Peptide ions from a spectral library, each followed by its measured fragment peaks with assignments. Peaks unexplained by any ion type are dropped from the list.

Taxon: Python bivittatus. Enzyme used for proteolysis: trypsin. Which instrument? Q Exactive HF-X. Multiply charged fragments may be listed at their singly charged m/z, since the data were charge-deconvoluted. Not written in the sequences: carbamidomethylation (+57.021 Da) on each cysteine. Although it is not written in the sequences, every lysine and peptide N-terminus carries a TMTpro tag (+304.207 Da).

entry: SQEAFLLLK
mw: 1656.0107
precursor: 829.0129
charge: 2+
m/z	Relative intensity %	annotation
120.081	14	imm F
305.214	20	cleaved tag
364.252	2	a1
392.247	13	b1
451.320	56	y1
492.311	2	a2
520.306	8	b2
564.404	27	y2
621.354	4	a3
649.348	19	b3
677.488	23	y3
692.392	3	a4
720.385	27	b4
790.573	13	y4
839.459	7	a5
867.454	42	b5
937.642	9	y5
952.545	4	a6
980.537	45	b6
1008.679	8	y6
1065.629	2	a7
1093.622	32	b7
1137.718	3	y7
1206.711	14	b8
1657.029	100	precursor
$$$$
Certainty: 99%

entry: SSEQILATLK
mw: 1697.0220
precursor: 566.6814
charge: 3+
m/z	Relative intensity %	annotation
157.134	1	int LA-CO
173.092	2	int AT
185.129	2	int LA
199.071	2	int SE-H2O
199.181	1	int IL-CO
217.082	1	int SE
227.175	1	int IL
240.098	1	int EQ-H2O
258.109	1	int EQ
268.166	5	int LAT-H2O
286.176	1	int LAT
305.214	4	cleaved tag
359.742	2	y4-H2O(2+)
392.246	6	b1
451.320	55	y1
461.268	4	b2-H2O
479.279	7	b2
564.404	20	y2
580.327	2	a3
590.310	6	b3-H2O
608.321	28	b3
647.441	2	y3-H2O
665.452	19	y3
708.385	6	a4
718.371	2	b4-H2O
718.478	7	y4-H2O
736.380	100	b4
736.487	16	y4
821.469	5	a5
831.562	3	y5-H2O
832.439	1	b5-NH3
849.464	46	b5
962.549	6	b6
1116.622	2	b8-H2O
$$$$
Certainty: 99%

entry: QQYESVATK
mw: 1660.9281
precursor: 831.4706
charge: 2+
m/z	Relative intensity %	annotation
305.214	3	cleaved tag
405.278	2	a1
433.273	6	b1
451.320	5	y1
552.368	5	y2
561.332	4	b2
623.405	8	y3
696.400	1	a3
722.473	2	y4
724.395	3	b3
809.506	5	y5
822.464	2	precursor-H2O(2+)
853.438	6	b4
922.457	1	b5-H2O
938.548	3	y6
940.470	5	b5
1011.543	1	a6
1021.527	2	b6-H2O
1039.538	5	b6
1101.612	3	y7
1110.575	5	b7
1211.627	2	b8
1229.668	2	y8
1661.928	100	precursor
$$$$
Certainty: 99%

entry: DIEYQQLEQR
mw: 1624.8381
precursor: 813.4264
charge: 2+
m/z	Relative intensity %	annotation
136.076	3	imm Y
158.092	2	y1-NH3
175.119	10	y1
286.151	3	y2-NH3
303.177	16	y2
305.214	2	cleaved tag
420.241	13	b1
432.220	1	y3
533.325	3	b2
545.304	2	y4
662.368	11	b3
673.362	2	y5
797.435	1	a4
801.421	2	y6
825.431	6	b4
925.495	2	a5
953.489	5	b5
964.484	9	y7
1081.548	6	b6
1093.527	4	y8
1194.632	2	b7
1206.611	21	y9
1323.676	3	b8
1625.845	100	precursor
$$$$
Certainty: 99%